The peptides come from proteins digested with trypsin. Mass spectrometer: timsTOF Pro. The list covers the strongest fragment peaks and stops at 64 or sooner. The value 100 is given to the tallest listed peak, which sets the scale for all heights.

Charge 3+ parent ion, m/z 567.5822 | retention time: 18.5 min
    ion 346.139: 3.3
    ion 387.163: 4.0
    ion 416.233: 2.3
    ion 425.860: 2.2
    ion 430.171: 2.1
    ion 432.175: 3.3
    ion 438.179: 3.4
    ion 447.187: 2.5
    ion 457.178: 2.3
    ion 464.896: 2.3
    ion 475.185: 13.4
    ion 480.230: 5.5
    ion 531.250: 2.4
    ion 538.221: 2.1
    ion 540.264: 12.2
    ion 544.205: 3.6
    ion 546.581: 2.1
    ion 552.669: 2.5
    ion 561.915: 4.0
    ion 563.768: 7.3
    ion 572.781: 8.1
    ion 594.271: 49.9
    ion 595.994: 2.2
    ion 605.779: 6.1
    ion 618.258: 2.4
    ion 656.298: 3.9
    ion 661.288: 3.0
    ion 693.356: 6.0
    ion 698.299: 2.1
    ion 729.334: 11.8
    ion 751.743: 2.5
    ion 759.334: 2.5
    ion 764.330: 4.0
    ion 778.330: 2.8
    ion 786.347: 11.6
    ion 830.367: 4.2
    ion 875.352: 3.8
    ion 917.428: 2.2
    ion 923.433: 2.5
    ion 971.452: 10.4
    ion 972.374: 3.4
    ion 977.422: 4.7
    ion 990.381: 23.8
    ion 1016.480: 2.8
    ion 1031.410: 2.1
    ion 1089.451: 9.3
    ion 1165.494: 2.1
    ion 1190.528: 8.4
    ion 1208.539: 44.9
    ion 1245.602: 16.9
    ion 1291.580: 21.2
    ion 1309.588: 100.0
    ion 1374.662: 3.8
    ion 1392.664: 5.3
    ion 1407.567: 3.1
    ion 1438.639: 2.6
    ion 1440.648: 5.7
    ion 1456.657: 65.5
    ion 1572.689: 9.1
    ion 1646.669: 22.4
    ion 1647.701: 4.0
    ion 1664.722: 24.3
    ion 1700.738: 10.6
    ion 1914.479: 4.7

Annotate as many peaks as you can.
480.230 = y3 +WM[Oxidation]K; 594.271 = y4 +N; 1208.539 = y9; 1309.588 = y10 +T; 1456.657 = y11 +F; 786.347 = y12^2+ +D; 778.330 = b6; 447.187 = b7^2+ +D; 416.233 = y3-CH4SO; 531.250 = y8-H2O^2+; 1190.528 = y9-H2O; 1291.580 = y10-H2O; 1392.664 = y11-CH4SO; 1438.639 = y11-H2O; 475.185 = b4-H2O; 875.352 = b7-H2O; 438.179 = b7-H2O^2+; 990.381 = b8-H2O; 1089.451 = b9-H2O; 1700.738 = parent; 387.163 = int RDD

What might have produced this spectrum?
EDFTERDDVNWM[Oxidation]K - firm, 99%

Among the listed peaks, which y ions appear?
y3, y4, y9, y10, y11 and y12.

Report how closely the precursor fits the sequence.
We calculate m/z 567.5789, so the error is +5.9 ppm.

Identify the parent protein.
Succinate dehydrogenase [ubiquinone] flavoprotein subunit, mitochondrial (L917_00156, W2M498), residues 594 to 606 (not unique: other genes encoding it, 1).